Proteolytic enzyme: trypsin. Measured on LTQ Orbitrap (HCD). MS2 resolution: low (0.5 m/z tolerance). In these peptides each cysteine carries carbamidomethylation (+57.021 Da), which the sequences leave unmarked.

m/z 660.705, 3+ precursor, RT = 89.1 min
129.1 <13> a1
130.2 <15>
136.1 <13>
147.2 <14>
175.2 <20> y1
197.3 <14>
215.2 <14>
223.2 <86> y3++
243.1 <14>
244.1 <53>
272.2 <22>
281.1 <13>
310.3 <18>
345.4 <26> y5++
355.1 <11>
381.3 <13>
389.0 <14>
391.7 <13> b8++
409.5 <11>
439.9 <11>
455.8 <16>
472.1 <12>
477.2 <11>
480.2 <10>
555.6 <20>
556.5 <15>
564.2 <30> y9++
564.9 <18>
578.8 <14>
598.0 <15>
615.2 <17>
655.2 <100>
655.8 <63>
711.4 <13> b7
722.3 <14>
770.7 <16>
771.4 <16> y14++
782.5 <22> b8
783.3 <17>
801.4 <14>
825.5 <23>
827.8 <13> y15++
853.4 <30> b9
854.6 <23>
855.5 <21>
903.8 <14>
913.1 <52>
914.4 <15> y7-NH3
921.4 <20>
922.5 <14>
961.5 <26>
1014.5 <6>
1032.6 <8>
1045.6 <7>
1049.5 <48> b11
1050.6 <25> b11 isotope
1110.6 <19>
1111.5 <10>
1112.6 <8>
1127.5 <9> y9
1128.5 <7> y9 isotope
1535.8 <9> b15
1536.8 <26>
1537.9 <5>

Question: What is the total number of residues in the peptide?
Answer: The peptide has 18 residues.

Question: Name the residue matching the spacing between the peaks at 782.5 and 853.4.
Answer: The gap comes to 70.9. The residue that fits is alanine (A), residue mass 71.0.

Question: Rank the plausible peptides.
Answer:
1. RGLISALAAPVLEEDRNR	very strong

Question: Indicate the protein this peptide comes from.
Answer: Apolipoprotein Bb, tandem duplicate 1 isoform X1 (apobb.1, A0A8M2B7H0), residues 141 to 158.

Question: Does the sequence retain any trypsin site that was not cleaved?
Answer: n = 2; after R1 and R16.